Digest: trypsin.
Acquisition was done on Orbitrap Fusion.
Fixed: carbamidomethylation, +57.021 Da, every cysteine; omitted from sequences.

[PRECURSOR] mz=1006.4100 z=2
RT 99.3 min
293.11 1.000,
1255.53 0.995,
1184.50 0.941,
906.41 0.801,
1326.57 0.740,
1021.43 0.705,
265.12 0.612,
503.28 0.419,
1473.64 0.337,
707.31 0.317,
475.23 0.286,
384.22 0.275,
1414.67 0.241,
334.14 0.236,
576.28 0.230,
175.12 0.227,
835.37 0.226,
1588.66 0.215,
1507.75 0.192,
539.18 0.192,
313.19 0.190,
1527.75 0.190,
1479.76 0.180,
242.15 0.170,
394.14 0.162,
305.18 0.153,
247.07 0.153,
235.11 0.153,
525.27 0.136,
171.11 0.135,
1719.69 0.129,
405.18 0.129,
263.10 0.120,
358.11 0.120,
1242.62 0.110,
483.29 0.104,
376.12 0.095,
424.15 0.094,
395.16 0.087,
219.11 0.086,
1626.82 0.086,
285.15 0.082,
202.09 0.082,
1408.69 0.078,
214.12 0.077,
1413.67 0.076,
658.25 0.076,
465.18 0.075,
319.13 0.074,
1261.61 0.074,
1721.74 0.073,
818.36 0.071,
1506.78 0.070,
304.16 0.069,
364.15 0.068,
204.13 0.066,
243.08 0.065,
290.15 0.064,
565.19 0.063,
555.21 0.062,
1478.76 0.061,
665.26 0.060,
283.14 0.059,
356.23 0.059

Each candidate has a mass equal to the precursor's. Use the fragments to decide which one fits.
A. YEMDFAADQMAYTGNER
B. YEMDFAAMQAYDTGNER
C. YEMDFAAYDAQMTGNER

C, YEMDFAAYDAQMTGNER. b and y ions matched in the spectrum: 13 for A, 13 for B and 17 for C.

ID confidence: 99%
Matched peaks: 175.12 is y1; 219.11 is int. FA; 235.11 is int. AY; 247.07 is int. MD; 263.10 is int. DF; 265.12 is a2; 290.15 is int. FAA; 293.11 is b2; 304.16 is y2; 334.14 is int. DFA; 358.11 is int. EMD-18; 376.12 is int. EMD; 394.14 is int. MDF; 405.18 is int. DFAA; 424.15 is b3; 465.18 is int. MDFA; 475.23 is y4; 539.18 is b4; 576.28 is y5; 707.31 is y6; 835.37 is y7; 906.41 is y8; 1021.43 is y9; 1184.50 is y10; 1255.53 is y11; 1326.57 is y12; 1473.64 is y13; 1588.66 is y14; 1719.69 is y15